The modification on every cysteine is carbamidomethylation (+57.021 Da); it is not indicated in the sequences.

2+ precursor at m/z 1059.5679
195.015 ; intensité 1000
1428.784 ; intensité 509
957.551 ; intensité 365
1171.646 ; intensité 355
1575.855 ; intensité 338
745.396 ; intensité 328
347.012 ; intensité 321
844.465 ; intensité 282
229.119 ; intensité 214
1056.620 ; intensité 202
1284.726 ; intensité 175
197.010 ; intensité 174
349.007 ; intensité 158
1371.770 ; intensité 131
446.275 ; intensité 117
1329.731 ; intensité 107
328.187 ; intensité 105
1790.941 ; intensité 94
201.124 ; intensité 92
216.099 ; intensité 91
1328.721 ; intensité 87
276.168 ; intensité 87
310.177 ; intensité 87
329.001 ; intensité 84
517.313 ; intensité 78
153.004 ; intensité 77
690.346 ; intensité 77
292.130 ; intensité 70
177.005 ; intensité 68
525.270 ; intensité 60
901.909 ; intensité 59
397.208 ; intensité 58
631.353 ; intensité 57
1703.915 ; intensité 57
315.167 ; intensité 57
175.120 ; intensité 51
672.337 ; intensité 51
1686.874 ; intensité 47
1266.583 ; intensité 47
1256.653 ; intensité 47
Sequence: EVVSQFGSLDVLVNNAGITR
Confidence: 99%
Monoisotopic mass: 2117.1117 Da | Matched intensity: 66% | Backbone bonds with an ion: 17 of 19 | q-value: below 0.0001 | Protein match: 3-oxoacyl-[acyl-carrier-protein] reductase FabG (fabG, P0A0H9) | Organism: Staphylococcus aureus | Measured neutral mass: 2117.121 Da | Residues whose order the peaks leave open: E1-V2, G17-I18
Fragment ions: {"y(1)": 175.120, "a(2)": 201.124, "internal SQ": 216.099, "b(2)": 229.119, "y(2)": 276.168, "internal FGS": 292.130, "b(3)-H2O": 310.177, "internal VSQ": 315.167, "b(3)": 328.187, "b(4)-H2O": 397.208, "y(4)": 446.275, "y(5)": 517.313, "b(5)-H2O": 525.270, "y(6)": 631.353, "b(6)-H2O": 672.337, "b(6)": 690.346, "y(7)": 745.396, "y(8)": 844.465, "y(9)": 957.551, "y(10)": 1056.620, "y(11)": 1171.646, "b(12)-H2O": 1256.653, "y(12)": 1284.726, "y(13)": 1371.770, "y(14)": 1428.784, "y(15)": 1575.855, "y(16)-NH3": 1686.874, "y(16)": 1703.915, "y(17)": 1790.941}

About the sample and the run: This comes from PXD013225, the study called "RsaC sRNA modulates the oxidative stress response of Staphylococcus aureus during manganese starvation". Material from Staphylococcus aureus was analysed. The sample: material: cytoplasmic proteins; method: label-free nanoLC-MS/MS. Cleavage enzyme: trypsin.